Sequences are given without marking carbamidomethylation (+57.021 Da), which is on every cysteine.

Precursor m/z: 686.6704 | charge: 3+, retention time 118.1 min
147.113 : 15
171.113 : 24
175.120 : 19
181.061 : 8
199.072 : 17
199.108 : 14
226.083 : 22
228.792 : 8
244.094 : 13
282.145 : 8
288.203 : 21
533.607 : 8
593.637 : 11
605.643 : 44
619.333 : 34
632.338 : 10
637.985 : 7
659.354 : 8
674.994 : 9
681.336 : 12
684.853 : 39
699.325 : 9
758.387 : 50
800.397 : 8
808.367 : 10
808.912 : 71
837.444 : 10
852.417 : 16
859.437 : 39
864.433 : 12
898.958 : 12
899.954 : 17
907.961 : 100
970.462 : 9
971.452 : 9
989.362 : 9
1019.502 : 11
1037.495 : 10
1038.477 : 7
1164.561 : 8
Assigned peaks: 175.120: y_1 +R; 619.333: y_10^2; 684.853: y_11^2 +M; 758.387: y_12^2 +F; 808.912: y_13^2 +T; 859.437: y_14^2 +T; 907.961: y_15^2 +P; 605.643: y_15^3; 244.094: b_2 +EN; 800.397: y_13-17^2; 898.958: y_15-18^2; 226.083: b_2-18; 171.113: VA internal; 199.108: PT internal
Leading candidate: ENPTTFMGHYLHEVARR
Conf.: probable, 90%
Error: -0.4 ppm
Share of listed intensity explained: 64%
Bond coverage: 7 of 16
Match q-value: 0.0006
Protein: Albumin (Alb, P07724)
Residues: 153-169
Taxon: Mus musculus
Precursor neutral mass: 2056.989 Da
Order not fixed by the main ion series: E1-N2, G8-R16

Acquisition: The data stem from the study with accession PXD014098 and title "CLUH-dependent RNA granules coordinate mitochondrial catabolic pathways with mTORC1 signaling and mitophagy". Species of origin: Mus musculus. Enzyme used for proteolysis: trypsin. Spectra from Q Exactive, fragmentation method HCD.